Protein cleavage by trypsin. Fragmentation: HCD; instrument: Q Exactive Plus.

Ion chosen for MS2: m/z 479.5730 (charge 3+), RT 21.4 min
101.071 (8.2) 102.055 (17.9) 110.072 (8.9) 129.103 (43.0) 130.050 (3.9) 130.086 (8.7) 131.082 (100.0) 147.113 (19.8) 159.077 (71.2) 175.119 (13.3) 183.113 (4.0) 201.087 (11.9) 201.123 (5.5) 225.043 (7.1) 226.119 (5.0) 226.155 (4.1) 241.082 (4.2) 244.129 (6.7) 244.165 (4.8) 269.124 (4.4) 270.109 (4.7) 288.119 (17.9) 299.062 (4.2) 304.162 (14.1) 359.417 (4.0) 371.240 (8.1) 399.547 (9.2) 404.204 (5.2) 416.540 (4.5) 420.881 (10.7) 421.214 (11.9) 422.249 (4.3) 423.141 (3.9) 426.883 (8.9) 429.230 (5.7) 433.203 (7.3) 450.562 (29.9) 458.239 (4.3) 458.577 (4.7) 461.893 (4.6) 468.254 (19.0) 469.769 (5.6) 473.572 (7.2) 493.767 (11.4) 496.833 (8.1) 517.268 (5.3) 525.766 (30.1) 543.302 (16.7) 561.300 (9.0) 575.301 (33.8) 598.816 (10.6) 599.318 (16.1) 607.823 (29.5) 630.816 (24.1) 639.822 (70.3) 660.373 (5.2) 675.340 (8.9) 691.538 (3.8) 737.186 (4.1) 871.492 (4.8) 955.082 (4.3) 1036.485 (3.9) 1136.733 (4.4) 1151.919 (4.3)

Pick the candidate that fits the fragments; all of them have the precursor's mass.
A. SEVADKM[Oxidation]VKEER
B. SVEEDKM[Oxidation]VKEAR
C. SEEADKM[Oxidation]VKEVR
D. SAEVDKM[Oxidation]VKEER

D = SAEVDKM[Oxidation]VKEER. Compare the matched b and y ions: 9 for A, 2 for B, 2 for C and 13 for D.

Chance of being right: 99%
Interpreted peaks: 175.119 [y(1)], 304.162 [y(2)], 433.203 [y(3)], 561.300 [y(4)], 660.373 [y(5)], 404.204 [y(6)++], 468.254 [y(7)++], 525.766 [y(8)++], 575.301 [y(9)++], 639.822 [y(10)++], 426.883 [y(10)+++], 675.340 [y(11)++], 450.562 [y(11)+++], 159.077 [b(2)], 288.119 [b(3)], 493.767 [y(8)-CH4SO++], 543.302 [y(9)-CH4SO++], 607.823 [y(10)-CH4SO++], 630.816 [y(10)-H2O++], 270.109 [b(3)-H2O], 131.082 [a(2)], 458.239 [p-CH4SO+++], 473.572 [p-H2O+++], 201.087 [int AE], 244.129 [int DK], 102.055 [E immonium], 458.577 [p-CH4SO+++ isotope]